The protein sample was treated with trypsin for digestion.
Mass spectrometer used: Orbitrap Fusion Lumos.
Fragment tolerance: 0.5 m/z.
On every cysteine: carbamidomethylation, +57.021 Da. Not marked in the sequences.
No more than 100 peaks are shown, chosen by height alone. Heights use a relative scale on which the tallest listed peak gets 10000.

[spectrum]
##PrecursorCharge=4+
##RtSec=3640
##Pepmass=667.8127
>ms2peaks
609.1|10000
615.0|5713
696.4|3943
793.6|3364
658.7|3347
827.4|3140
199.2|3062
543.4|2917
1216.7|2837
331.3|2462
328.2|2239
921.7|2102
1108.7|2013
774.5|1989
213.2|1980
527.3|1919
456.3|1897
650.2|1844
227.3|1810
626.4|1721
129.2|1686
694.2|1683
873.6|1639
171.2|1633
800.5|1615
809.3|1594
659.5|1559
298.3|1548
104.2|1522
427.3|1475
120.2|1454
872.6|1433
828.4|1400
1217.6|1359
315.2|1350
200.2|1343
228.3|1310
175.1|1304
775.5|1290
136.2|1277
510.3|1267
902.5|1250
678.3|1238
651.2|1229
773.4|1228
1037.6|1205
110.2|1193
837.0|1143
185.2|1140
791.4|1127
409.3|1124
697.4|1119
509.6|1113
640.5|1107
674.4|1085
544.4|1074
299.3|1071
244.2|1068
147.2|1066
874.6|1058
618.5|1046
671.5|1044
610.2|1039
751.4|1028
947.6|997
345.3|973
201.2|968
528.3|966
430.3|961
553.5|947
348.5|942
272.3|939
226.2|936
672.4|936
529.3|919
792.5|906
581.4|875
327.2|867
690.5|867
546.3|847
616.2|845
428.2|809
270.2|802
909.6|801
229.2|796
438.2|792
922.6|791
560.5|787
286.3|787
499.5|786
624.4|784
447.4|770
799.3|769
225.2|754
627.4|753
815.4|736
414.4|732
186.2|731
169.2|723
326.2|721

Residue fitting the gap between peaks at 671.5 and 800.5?
The observed gap, 129.0, agrees with the residue mass of glutamate (E), 129.0.

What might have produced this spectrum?
HSTTPDGMPDDQAVPTAFEKPDVGR, 99%

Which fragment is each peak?
104.2  imm M
120.2  imm F
175.1  y1+
225.2  b2+
326.2  b3+
331.3  y3+
414.4  b8++
427.3  b4+
543.4  y5+
544.4  y5+ isotope
560.5  y10++
609.1  y11++
615.0  y17+++
658.7  y12++ or y18+++
671.5  y6+
678.3  b7-H2O+
694.2  y13++
696.4  b7+
697.4  b7+ isotope
799.3  a8+
800.5  y7+
827.4  b8+
828.4  b8+ isotope
921.7  y17++
947.6  y8+
1216.7  y11+
1217.6  y11+ isotope

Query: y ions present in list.
y1, y3, y5, y6, y7, y8, y10, y11, y13 and y17.

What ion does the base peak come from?
That peak, m/z 609.1, is y11++: the last 11 residues (PTAFEKPDVGR), charge 2+.

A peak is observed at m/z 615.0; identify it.
m/z 615.0 is assigned as y17+++, that is, the last 17 residues (PDDQAVPTAFEKPDVGR), charge 3+.

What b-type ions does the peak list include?
b2, b3, b4, b7 and b8.